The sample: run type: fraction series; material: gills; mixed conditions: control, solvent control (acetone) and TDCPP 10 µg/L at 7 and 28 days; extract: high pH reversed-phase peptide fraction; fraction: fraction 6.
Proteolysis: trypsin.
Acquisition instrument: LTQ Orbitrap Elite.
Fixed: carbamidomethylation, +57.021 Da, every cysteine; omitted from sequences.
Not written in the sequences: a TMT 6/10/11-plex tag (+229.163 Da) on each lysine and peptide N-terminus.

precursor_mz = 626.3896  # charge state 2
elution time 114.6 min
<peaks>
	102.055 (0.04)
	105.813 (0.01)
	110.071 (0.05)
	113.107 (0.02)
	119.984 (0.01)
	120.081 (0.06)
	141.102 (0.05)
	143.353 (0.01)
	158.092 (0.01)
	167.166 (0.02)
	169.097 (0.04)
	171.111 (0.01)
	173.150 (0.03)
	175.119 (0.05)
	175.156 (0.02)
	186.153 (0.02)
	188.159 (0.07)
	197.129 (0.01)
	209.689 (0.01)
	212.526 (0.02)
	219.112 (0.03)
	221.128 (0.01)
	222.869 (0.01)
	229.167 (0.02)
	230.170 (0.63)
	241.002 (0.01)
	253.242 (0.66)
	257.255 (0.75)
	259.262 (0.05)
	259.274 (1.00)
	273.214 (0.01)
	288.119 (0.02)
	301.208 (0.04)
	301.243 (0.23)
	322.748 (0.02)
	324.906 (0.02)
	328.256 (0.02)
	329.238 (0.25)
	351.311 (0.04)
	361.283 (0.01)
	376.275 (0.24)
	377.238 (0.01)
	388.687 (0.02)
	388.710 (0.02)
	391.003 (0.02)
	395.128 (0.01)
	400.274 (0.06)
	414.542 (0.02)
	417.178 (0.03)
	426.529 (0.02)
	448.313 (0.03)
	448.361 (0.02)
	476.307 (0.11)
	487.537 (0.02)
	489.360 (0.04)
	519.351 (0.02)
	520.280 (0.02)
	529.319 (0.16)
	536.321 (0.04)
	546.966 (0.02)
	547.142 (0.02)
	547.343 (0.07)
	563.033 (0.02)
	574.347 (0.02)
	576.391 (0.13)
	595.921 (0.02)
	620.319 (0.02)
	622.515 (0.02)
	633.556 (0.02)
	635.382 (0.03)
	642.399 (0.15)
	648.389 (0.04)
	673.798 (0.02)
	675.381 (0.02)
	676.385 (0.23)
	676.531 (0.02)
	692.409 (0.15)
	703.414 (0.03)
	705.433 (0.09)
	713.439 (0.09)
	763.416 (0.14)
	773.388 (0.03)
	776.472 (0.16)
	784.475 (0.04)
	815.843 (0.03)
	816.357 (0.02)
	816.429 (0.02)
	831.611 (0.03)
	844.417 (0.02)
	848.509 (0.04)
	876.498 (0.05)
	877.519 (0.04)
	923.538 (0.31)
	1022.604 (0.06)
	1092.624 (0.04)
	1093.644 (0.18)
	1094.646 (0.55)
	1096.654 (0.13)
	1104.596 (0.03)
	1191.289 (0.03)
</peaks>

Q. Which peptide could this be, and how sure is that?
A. {"VFAESIK": "99%"}

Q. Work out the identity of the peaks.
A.
230.170  tag ion
923.538  y6
329.238  b1
376.275  y1
301.243  a1
676.385  b4
776.472  y5
763.416  b5
576.391  y3
476.307  b2
705.433  y4
547.343  b3
120.081  Imm-F
876.498  b6
648.389  a4
489.360  y2
102.055  Imm-E
848.509  a6
448.313  a2
519.351  a3
288.119  int(AES)

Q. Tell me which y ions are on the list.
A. y1, y2, y3, y4, y5 and y6.

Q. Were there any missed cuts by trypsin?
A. The peptide contains none.